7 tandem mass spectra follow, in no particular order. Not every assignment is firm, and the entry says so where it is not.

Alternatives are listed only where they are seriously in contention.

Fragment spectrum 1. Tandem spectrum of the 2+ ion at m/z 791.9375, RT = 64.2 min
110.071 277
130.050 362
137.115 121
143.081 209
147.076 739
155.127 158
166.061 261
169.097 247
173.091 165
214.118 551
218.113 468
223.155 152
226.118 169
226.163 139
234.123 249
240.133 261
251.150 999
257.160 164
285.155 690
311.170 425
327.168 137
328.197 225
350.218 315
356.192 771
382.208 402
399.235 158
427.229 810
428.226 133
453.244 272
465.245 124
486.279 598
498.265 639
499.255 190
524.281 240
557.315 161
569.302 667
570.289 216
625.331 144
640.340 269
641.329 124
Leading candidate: LHVTALDYLAPYAK(+8.01) 0.65 / other 0.35
Marked peaks: 110.071 imm H, 137.115 y1-H2O, 155.127 y1, 223.155 a2, 226.163 y2, 251.150 b2, 350.218 b3, 486.279 y4, 557.315 y5

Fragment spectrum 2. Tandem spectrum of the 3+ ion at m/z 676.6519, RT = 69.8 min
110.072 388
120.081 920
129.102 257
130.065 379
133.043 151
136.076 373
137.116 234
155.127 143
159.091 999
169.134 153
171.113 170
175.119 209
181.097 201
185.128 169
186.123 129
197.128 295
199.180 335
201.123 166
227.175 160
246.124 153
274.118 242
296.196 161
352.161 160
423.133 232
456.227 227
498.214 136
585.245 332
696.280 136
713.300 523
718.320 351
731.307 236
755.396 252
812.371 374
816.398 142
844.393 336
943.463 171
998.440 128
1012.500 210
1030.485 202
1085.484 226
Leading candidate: TRDD(+57.02)WLVSWVQSYC(+57.02)R 0.35 / TRD(+57.02)DWLVSWVQSYC(+57.02)R 0.35 / (+57.02)-TRDDWLVSWVQSYC(+57.02)R 0.05 / other 0.25
Marked peaks for the leading candidate: 133.043 imm C(cam), 136.076 imm Y, 159.091 imm W, 175.119 y1, 246.124 int SW-CO, 274.118 int SW, 498.214 y3, 585.245 y4, 696.280 y5-NH3, 713.300 y5, 731.307 b5, 812.371 y6, 816.398 a6, 844.393 b6, 943.463 b7, 998.440 y7, 1030.485 b8, 1085.484 y8

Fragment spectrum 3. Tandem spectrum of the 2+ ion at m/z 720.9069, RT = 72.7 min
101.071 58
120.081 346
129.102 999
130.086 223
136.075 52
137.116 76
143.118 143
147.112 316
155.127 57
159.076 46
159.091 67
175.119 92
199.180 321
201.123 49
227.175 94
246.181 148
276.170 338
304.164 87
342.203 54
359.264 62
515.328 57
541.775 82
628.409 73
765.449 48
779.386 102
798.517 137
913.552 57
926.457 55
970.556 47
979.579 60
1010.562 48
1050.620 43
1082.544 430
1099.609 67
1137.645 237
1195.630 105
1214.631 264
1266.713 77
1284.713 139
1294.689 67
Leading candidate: IIDE(+57.02)DGLLNLIR 0.40 / IIDED(+57.02)GLLNLIR 0.35 / other 0.25
Marked peaks for the leading candidate: 175.119 y1, 199.180 a2, 227.175 b2, 342.203 b3, 515.328 y4, 628.409 y5, 798.517 y7, 913.552 y8, 1099.609 y9, 1214.631 y10, 1266.713 b11

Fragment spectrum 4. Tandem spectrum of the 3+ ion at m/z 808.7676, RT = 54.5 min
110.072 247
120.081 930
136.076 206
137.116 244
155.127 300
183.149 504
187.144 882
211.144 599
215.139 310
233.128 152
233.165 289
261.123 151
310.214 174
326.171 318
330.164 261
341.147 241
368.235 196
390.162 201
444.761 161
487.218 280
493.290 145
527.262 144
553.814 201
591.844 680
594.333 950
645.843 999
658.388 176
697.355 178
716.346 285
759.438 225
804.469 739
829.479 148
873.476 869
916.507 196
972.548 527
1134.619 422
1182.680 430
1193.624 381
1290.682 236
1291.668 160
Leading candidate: FLEHK(+8.01)GPVFAPPYEPLPENVK(+8.01) 0.90
Modifications: a heavy SILAC label on K5 and a heavy SILAC label on K21
Formula: C104[13C]12H170N22[15N]4O30
Backbone bonds with an ion: 8 of 20
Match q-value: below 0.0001
Marked peaks: 110.072 imm H, 120.081 imm F, 136.076 imm Y, 137.116 y1-H2O, 155.127 y1, 183.149 int PL-CO, 211.144 int PL, 233.128 int PY-CO, 233.165 a2, 261.123 int PY, 341.147 int PEN, 368.235 y3, 390.162 int PYE, 487.218 int PPYE, 527.262 b4, 594.333 y5, 645.843 y11++, 697.355 int PPYEPL, 804.469 y7, 916.507 b8, 1134.619 b10, 1193.624 y10, 1290.682 y11

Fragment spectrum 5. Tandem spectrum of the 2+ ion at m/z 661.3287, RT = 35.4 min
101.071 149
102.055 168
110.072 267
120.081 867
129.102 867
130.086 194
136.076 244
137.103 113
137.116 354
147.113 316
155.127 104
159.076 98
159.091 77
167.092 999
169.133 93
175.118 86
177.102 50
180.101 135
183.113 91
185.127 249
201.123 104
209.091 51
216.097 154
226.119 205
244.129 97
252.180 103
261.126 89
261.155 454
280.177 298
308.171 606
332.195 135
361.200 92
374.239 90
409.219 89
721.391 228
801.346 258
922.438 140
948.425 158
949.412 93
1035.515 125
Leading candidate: H(+57.02)LTYNDFINK 0.55 / (+57.02)-HLTYNDFINK 0.15 / other 0.30
Marked peaks for the leading candidate: 110.072 imm H, 120.081 imm F, 129.102 y1-H2O, 130.086 y1-NH3, 136.076 imm Y, 147.113 y1, 167.092 a1, 244.129 y2-NH3, 261.155 y2, 280.177 a2, 308.171 b2, 374.239 y3, 409.219 b3, 801.346 b6, 948.425 b7

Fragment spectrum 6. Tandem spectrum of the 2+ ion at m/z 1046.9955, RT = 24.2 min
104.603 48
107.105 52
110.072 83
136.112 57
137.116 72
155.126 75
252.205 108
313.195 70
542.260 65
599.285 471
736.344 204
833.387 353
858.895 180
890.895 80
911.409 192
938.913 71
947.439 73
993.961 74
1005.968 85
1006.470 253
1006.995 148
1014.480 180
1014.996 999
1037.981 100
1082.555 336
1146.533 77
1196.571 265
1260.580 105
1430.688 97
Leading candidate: R(+10.01)IM(+15.99)LFTNEDNPHGNDSAK(+8.01) 0.90
Modifications: a heavy SILAC label on R1, oxidation on M3 and a heavy SILAC label on K18
Formula: C74[13C]12H135N21[15N]6O31S
Backbone bonds with an ion: 7 of 17
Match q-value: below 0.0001
Marked peaks: 110.072 imm H, 137.116 y1-H2O, 155.126 y1, 252.205 a2, 313.195 y3, 542.260 y5, 599.285 y6, 736.344 y7, 833.387 y8, 890.895 b15++, 947.439 y9, 1014.480 b8-NH3, 1014.996 precursor-CH4SO++, 1037.981 precursor-H2O++, 1146.533 b9, 1260.580 b10, 1430.688 b12-CH4SO

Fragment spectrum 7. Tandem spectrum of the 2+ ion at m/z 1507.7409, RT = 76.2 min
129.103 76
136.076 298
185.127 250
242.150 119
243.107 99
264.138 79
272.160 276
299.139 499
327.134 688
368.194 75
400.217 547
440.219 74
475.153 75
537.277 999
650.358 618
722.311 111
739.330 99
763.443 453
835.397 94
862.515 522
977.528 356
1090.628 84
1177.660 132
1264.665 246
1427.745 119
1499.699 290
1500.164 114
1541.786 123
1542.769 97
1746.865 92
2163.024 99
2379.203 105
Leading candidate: YYIQNGIQSFMQNYSSIDVLLHQSR(+10.01) 0.99
Modifications: a heavy SILAC label on R25
Formula: C128[13C]6H202N32[15N]4O41S
Backbone bonds with an ion: 17 of 24
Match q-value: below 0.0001
Marked peaks: 136.076 imm Y, 185.127 y1, 242.150 int IQ, 243.107 int QN, 272.160 y2, 299.139 a2, 327.134 b2, 400.217 y3, 440.219 b3, 537.277 y4, 650.358 y5, 722.311 b6-NH3, 739.330 b6, 763.443 y6, 835.397 b7-NH3, 862.515 y7, 977.528 y8, 1090.628 y9, 1177.660 y10, 1264.665 y11, 1427.745 y12, 1541.786 y13, 2163.024 y18

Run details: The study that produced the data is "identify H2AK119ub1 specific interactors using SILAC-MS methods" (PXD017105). Species of origin: Homo sapiens. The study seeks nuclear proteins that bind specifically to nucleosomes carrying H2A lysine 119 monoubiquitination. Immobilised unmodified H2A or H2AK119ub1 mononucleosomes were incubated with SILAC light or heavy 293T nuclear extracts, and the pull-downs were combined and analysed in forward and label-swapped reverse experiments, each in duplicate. Conditions of this sample: strain: HEK293T; material: nuclear extract pull-down; extract: mononucleosome pull-down, in-gel digest; bait: H2AK119ub1 mononucleosome and unmodified H2A mononucleosome mixed. The peptides come from proteins digested with trypsin. Which instrument and fragmentation? Q Exactive and HCD.